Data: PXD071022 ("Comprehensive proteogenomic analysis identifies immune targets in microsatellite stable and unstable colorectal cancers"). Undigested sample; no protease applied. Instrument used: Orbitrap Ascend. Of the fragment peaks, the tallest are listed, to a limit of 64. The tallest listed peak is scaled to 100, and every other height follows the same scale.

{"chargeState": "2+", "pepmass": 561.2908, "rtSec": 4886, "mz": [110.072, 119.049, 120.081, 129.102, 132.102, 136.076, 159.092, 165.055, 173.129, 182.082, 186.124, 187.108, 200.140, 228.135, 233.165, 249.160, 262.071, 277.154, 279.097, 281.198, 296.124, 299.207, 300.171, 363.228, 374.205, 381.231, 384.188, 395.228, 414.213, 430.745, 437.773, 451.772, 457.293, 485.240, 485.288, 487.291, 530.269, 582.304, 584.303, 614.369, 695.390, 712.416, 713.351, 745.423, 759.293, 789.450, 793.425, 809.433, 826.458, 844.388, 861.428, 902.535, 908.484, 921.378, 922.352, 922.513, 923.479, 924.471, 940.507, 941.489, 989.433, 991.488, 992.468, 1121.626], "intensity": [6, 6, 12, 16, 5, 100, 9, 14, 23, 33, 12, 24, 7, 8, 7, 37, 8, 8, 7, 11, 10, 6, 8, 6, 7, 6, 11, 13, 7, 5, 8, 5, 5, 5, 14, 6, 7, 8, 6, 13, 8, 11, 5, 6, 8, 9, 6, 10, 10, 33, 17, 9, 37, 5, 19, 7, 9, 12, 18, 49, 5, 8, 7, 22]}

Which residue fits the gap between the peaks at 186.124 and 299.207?
Gap of 113.083 observed, consistent with residue mass 113.084 for leucine or isoleucine (L/I).

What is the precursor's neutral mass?
The expression (m/z − 1.00728) × 2 evaluates to 1120.567 Da.

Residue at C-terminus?
Residue: tyrosine (Y).

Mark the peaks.
136.076 immonium Y, 159.092 immonium W, 182.082 y1, 186.124 b2, 279.097 y2-NH3, 281.198 b3-H2O, 296.124 y2, 299.207 b3, 300.171 b5 2+, 414.213 int(LWN), 457.293 a4, 485.288 b4, 582.304 b5-NH3, 695.390 b6-NH3, 712.416 b6, 809.433 b7-NH3, 826.458 b7, 923.479 b8-NH3, 940.507 b8

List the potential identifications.
GKLWNLNNY [high, 99%]
Further peaks fit a co-eluting peptide: YLMEVTHDL, 2+, precursor 560.77. Ions: 132.102 y1, 277.154 b2, 384.188 y3, 485.240 y4, 584.303 y5, 713.351 y6, 844.388 y7